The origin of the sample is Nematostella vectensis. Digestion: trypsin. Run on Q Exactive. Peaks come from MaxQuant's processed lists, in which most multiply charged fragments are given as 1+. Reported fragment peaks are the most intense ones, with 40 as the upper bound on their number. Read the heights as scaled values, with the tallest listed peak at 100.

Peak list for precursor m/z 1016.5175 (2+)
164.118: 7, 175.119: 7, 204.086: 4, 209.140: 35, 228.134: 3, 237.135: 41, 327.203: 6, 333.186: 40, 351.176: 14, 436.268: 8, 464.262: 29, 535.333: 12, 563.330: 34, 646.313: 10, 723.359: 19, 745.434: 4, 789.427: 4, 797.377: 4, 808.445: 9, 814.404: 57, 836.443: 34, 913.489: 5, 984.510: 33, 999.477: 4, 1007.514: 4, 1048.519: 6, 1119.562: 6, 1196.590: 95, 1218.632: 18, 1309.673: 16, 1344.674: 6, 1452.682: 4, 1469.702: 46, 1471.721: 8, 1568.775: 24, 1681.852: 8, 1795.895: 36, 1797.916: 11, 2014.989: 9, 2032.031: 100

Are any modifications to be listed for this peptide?
Yes, it carries carbamidomethylation on C6.

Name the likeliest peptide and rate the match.
HVNLVC[+57.0215]LPDAVPAPTDGTR
Certainty: 99%
Could also be: nothing close

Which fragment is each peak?
175.119  y1
209.140  a2
228.134  int. NL
237.135  b2
327.203  int. VNL
333.186  y3
351.176  b3
436.268  a4
464.262  b4
535.333  a5
563.330  b5
646.313  y6
723.359  b6
797.377  y8-NH3
808.445  a7
814.404  y8
836.443  b7
984.510  y10
1007.514  prec-H2O++
1048.519  b9
1119.562  b10
1196.590  y12
1218.632  b11
1309.673  y13
1452.682  y14-NH3
1469.702  y14
1568.775  y15
1681.852  y16
1795.895  y17
2032.031  prec

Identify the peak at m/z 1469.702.
The peak at m/z 1469.702 is y14: the last 14 residues (CLPDAVPAPTDGTR), charge 1+.

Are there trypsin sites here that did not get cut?
There are none.

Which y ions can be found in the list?
y1, y3, y6, y8, y10, y12, y13, y14, y15, y16 and y17.

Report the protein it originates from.
Uncharacterized protein (NEMVEDRAFT_v1g170524, A7SGX2), residues 170 to 188.